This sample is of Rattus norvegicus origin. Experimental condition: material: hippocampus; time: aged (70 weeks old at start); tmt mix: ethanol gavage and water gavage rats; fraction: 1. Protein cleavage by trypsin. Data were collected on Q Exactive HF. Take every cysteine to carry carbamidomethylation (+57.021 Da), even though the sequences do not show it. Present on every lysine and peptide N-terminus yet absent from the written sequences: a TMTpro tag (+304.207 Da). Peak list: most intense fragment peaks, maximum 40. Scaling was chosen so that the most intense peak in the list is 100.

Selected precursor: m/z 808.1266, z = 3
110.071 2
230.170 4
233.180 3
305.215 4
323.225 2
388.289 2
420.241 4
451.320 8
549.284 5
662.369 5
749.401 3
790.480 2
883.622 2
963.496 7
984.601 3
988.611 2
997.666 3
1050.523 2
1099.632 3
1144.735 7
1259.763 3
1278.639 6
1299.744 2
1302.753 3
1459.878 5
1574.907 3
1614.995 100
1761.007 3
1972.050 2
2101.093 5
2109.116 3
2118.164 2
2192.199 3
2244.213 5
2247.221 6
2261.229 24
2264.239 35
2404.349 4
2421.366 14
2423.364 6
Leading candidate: DEISVDSLDFNKK (0.99)
Mods: only the fixed ones
Bonds covered: 12 of 12
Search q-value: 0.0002
Assignments:
451.320: y1
1144.735: y4
963.496: b6
1278.639: b9
1459.878: y7
549.284: b2
662.369: b3
420.241: b1
305.215: whole tag
749.401: b4
1259.763: y5
1574.907: y8
1761.007: y10
997.666: y3
1972.050: b12
883.622: y2
1050.523: b7